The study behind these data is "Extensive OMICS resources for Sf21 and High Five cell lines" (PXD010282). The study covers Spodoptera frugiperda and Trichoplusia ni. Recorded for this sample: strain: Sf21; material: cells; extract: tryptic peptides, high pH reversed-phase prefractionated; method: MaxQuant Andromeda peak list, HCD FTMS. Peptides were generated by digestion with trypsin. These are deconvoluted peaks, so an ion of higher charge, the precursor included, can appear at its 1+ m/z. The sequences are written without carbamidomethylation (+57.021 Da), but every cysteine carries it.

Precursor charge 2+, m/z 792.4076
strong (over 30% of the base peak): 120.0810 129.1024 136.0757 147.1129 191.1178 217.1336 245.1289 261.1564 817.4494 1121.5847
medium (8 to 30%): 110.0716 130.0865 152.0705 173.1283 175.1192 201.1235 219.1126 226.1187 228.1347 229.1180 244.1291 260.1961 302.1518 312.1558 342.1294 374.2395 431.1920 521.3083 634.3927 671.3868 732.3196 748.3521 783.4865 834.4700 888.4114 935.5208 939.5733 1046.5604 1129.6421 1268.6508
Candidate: FAPFGETAELFLNK
Posterior probability: 0.85
Could also be: FAPFGETAELFINK, probability 0.10
The I/L forms fit the peaks equally well.
Modifications: none; Chemical formula: C76H110N16O21; Monoisotopic mass: 1582.8031 Da; Precursor error: -1.6 ppm; Cleavages seen: 10 of 13; Residues whose order the peaks leave open: F1-A2, G5-E6, A8-E9
Peak assignments (best match): 147.1129 [y1+], 261.1564 [y2+], 374.2395 [y3+], 521.3083 [y4+], 634.3927 [y5+], 834.4700 [y7+], 935.5208 [y8+], 1121.5847 [y10+], 1268.6508 [y11+], 219.1126 [b2+], 129.1024 [y1-H2O+], 130.0865 [y1-NH3+], 244.1291 [y2-NH3+], 817.4494 [y7-NH3+], 1046.5604 [y9-H2O+], 191.1178 [a2+], 217.1336 [internal PF-CO], 228.1347 [internal LN], 245.1289 [internal PF], 302.1518 [internal PFG], 431.1920 [internal PFGE], 120.0810 [immonium F]